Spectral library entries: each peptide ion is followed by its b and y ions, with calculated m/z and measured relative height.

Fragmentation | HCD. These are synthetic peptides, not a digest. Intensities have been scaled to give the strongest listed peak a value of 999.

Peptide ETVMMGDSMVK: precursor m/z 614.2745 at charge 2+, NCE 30
mz 147.1128 intensity 190 "y(1)", mz 231.0975 intensity 180 "b(2)", mz 246.1812 intensity 90 "y(2)", mz 330.1660 intensity 180 "b(3)", mz 377.2217 intensity 30 "y(3)",
mz 449.6952 intensity 20 "y(8)^2", mz 461.2065 intensity 30 "b(4)", mz 464.2537 intensity 200 "y(4)", mz 499.2294 intensity 40 "y(9)^2", mz 579.2807 intensity 70 "y(5)",
mz 636.3021 intensity 899 "y(6)", mz 767.3427 intensity 999 "y(7)", mz 898.3831 intensity 869 "y(8)", mz 997.4515 intensity 360 "y(9)"

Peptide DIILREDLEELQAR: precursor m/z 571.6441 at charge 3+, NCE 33
mz 175.1190 intensity 70 "y(1)", mz 229.1183 intensity 150 "b(2)", mz 244.1530 intensity 10 "y(4)^2", mz 246.1561 intensity 60 "y(2)", mz 342.2024 intensity 30 "b(3)",
mz 374.2146 intensity 110 "y(3)", mz 487.2987 intensity 140 "y(4)", mz 616.3413 intensity 170 "y(5)", mz 629.8229 intensity 80 "y(10)^2", mz 686.3650 intensity 360 "y(11)^2",
mz 734.3881 intensity 70 "b(12)^2", mz 740.4301 intensity 30 "b(6)", mz 742.9070 intensity 999 "y(12)^2", mz 745.3839 intensity 90 "y(6)", mz 855.4570 intensity 120 "b(7)",
mz 858.4680 intensity 40 "y(7)", mz 968.5411 intensity 40 "b(8)", mz 1097.5837 intensity 40 "b(9)", mz 1102.5375 intensity 10 "y(9)", mz 1226.6263 intensity 30 "b(10)"

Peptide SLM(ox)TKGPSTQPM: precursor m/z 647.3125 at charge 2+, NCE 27
mz 150.0583 intensity 20 "y(1)", mz 201.1234 intensity 30 "b(2)", mz 247.1111 intensity 999 "y(2)", mz 348.1588 intensity 30 "b(3)", mz 375.1697 intensity 10 "y(3)",
mz 449.2065 intensity 20 "b(4)", mz 524.2606 intensity 20 "b(10)^2", mz 547.2545 intensity 10 "y(10)^2", mz 577.3014 intensity 20 "b(5)", mz 634.3229 intensity 20 "b(6)",
mz 660.3021 intensity 10 "y(6)", mz 717.3236 intensity 20 "y(7)", mz 818.4077 intensity 20 "b(8)", mz 845.4186 intensity 20 "y(8)", mz 919.4553 intensity 30 "b(9)",
mz 946.4662 intensity 50 "y(9)", mz 1047.5139 intensity 350 "b(10)", mz 1093.5016 intensity 40 "y(10)"

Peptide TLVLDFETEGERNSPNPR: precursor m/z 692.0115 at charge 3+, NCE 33
mz 215.1390 intensity 619 "b(2)", mz 272.1717 intensity 50 "y(2)", mz 314.2074 intensity 160 "b(3)", mz 420.7254 intensity 50 "y(7)^2", mz 483.2674 intensity 30 "y(4)",
mz 513.7574 intensity 120 "y(9)^2", mz 570.2994 intensity 40 "y(5)", mz 578.2787 intensity 30 "y(10)^2", mz 628.8026 intensity 130 "y(11)^2", mz 684.3423 intensity 50 "y(6)",
mz 693.3239 intensity 130 "y(12)^2", mz 766.8580 intensity 629 "y(13)^2", mz 824.3715 intensity 699 "y(14)^2", mz 880.9136 intensity 999 "y(15)^2", mz 930.4478 intensity 999 "y(16)^2",
mz 986.9898 intensity 10 "y(17)^2"

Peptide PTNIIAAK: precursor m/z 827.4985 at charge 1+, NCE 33
mz 147.1128 intensity 40 "y(1)", mz 199.1077 intensity 40 "b(2)", mz 218.1499 intensity 40 "y(2)", mz 289.1870 intensity 130 "y(3)", mz 313.1506 intensity 669 "b(3)",
mz 402.2711 intensity 230 "y(4)", mz 426.2347 intensity 999 "b(4)", mz 515.3552 intensity 60 "y(5)", mz 539.3188 intensity 260 "b(5)", mz 610.3559 intensity 240 "b(6)",
mz 629.3981 intensity 60 "y(6)", mz 681.3930 intensity 100 "b(7)", mz 730.4457 intensity 40 "y(7)"

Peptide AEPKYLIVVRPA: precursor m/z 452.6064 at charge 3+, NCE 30
mz 187.1077 intensity 80 "y(2)", mz 201.0870 intensity 280 "b(2)", mz 271.1765 intensity 40 "y(5)^2", mz 343.2088 intensity 150 "y(3)", mz 426.2347 intensity 10 "b(4)",
mz 442.2773 intensity 669 "y(4)", mz 529.8397 intensity 80 "y(9)^2", mz 541.3456 intensity 999 "y(5)", mz 578.3661 intensity 160 "y(10)^2", mz 589.2980 intensity 90 "b(5)",
mz 654.4297 intensity 280 "y(6)", mz 702.3821 intensity 250 "b(6)", mz 767.5138 intensity 160 "y(7)", mz 815.4662 intensity 70 "b(7)", mz 930.5771 intensity 320 "y(8)",
mz 1058.6721 intensity 20 "y(9)"

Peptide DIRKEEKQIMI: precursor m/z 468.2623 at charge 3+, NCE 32
mz 132.1019 intensity 645 "y(1)", mz 229.1183 intensity 31 "b(2)", mz 263.1424 intensity 200 "y(2)", mz 321.6821 intensity 46 "b(5)^2", mz 381.2149 intensity 46 "y(6)^2",
mz 385.2194 intensity 61 "b(3)", mz 386.2034 intensity 46 "b(6)^2", mz 450.2509 intensity 169 "b(7)^2", mz 513.3143 intensity 215 "b(4)", mz 514.2802 intensity 569 "b(8)^2",
mz 570.8222 intensity 999 "b(9)^2", mz 587.8343 intensity 61 "y(9)^2", mz 636.3425 intensity 476 "b(10)^2", mz 642.3569 intensity 31 "b(5)", mz 771.3995 intensity 61 "b(6)",
mz 899.4945 intensity 77 "b(7)", mz 1027.5531 intensity 31 "b(8)"

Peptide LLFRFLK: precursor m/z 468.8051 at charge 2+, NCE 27
mz 147.1128 intensity 320 "y(1)", mz 227.1754 intensity 270 "b(2)", mz 260.1969 intensity 50 "y(2)", mz 339.2103 intensity 30 "b(5)^2", mz 355.7210 intensity 80 "y(5)^2",
mz 395.7523 intensity 10 "b(6)^2", mz 407.2653 intensity 30 "y(3)", mz 412.2631 intensity 320 "y(6)^2", mz 530.3449 intensity 60 "b(4)", mz 563.3664 intensity 70 "y(4)",
mz 677.4133 intensity 150 "b(5)", mz 710.4348 intensity 999 "y(5)", mz 790.4974 intensity 380 "b(6)", mz 823.5189 intensity 310 "y(6)"

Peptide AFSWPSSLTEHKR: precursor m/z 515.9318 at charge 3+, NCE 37
mz 175.1190 intensity 330 "y(1)", mz 219.1128 intensity 340 "b(2)", mz 220.6400 intensity 30 "y(3)^2", mz 303.2139 intensity 100 "y(2)", mz 306.1448 intensity 110 "b(3)",
mz 335.6852 intensity 40 "y(5)^2", mz 392.2272 intensity 60 "y(6)^2", mz 435.7432 intensity 140 "y(7)^2", mz 440.2728 intensity 310 "y(3)", mz 479.2592 intensity 290 "y(8)^2",
mz 527.7856 intensity 999 "y(9)^2", mz 569.3154 intensity 260 "y(4)", mz 670.3631 intensity 549 "y(5)", mz 783.4471 intensity 210 "y(6)", mz 870.4792 intensity 519 "y(7)",
mz 957.5112 intensity 709 "y(8)", mz 1054.5640 intensity 839 "y(9)"

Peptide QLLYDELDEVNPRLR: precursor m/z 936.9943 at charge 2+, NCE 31
mz 175.1190 intensity 240 "y(1)", mz 242.1499 intensity 320 "b(2)", mz 288.2030 intensity 80 "y(2)", mz 355.2340 intensity 200 "b(3)", mz 442.2591 intensity 200 "y(7)^2",
mz 541.3569 intensity 200 "y(4)", mz 556.3146 intensity 80 "y(9)^2", mz 620.8359 intensity 999 "y(10)^2", mz 633.3243 intensity 80 "b(5)", mz 655.3998 intensity 40 "y(5)",
mz 678.3493 intensity 80 "y(11)^2", mz 754.4683 intensity 120 "y(6)", mz 759.8810 intensity 40 "y(12)^2", mz 816.4230 intensity 120 "y(13)^2", mz 872.9650 intensity 80 "y(14)^2",
mz 883.5108 intensity 440 "y(7)", mz 990.4778 intensity 80 "b(8)", mz 998.5378 intensity 80 "y(8)", mz 1111.6218 intensity 120 "y(9)", mz 1240.6644 intensity 80 "y(10)",
mz 1355.6914 intensity 40 "y(11)", mz 1518.7546 intensity 40 "y(12)"